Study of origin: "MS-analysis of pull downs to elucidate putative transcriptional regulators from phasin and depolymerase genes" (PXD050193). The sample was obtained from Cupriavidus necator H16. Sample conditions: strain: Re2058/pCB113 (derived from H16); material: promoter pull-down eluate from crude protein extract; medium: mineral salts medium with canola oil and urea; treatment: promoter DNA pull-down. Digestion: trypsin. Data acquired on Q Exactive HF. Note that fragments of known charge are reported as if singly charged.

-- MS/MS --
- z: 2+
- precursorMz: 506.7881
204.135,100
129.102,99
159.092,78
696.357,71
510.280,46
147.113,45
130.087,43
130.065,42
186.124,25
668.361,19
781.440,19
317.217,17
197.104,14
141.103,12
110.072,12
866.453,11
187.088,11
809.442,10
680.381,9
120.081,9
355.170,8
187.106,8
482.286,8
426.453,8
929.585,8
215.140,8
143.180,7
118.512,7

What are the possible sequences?
#1 GRQPAWLGK (prob. 99%)

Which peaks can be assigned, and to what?
129.102 y1-H2O, 130.087 y1-NH3, 147.113 y1, 159.092 immonium W, 186.124 y2-H2O, 187.106 y2-NH3, 197.104 b2-NH3, 204.135 y2, 317.217 y3, 482.286 a5, 510.280 b5, 668.361 a6, 696.357 b6, 809.442 b7, 866.453 b8

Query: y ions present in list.
y1, y2 and y3.

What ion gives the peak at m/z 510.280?
mz=510.280; ion=b5; description=the first 5 residues (GRQPA), charge 1+